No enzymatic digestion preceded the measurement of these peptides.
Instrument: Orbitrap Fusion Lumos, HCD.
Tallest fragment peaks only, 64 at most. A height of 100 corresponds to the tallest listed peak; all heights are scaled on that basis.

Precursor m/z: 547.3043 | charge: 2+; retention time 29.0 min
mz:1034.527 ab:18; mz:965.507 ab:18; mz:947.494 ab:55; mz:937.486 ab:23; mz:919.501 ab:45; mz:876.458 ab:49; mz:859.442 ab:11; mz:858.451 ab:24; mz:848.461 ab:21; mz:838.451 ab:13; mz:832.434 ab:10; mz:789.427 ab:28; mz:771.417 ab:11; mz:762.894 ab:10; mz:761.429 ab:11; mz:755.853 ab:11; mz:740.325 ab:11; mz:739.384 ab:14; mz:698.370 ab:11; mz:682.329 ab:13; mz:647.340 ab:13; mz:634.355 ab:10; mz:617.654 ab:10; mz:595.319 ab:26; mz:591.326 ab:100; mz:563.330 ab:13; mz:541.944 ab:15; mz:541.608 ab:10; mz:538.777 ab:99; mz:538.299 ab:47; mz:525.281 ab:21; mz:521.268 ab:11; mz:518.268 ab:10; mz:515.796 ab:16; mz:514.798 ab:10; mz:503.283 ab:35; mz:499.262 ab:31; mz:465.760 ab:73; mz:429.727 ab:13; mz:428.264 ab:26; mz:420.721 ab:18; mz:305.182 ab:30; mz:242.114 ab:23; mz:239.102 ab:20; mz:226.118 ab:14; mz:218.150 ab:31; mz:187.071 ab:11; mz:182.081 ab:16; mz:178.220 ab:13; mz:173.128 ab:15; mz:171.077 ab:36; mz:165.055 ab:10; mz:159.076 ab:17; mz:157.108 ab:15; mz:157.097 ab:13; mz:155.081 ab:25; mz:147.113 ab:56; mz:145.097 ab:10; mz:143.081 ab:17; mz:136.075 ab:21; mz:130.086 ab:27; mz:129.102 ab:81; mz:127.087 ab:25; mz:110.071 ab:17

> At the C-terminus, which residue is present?
K, lysine.

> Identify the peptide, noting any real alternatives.
RSAIYPTSAK, confident

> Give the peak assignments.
{"y1-H2O+": 129.102, "y1-NH3+": 130.086, "imm Y": 136.075, "y1+": 147.113, "int SA": 159.076, "y2+": 218.150, "y3+": 305.182, "b4+": 428.264, "b8-H2O++": 429.727, "y5+": 503.283, "parent-H2O++": 538.299, "a5+": 563.330, "b5+": 591.326, "a7+": 761.429, "b7-H2O+": 771.417, "b7+": 789.427, "a8+": 848.461, "b8-H2O+": 858.451, "b8+": 876.458, "a9+": 919.501, "b9+": 947.494}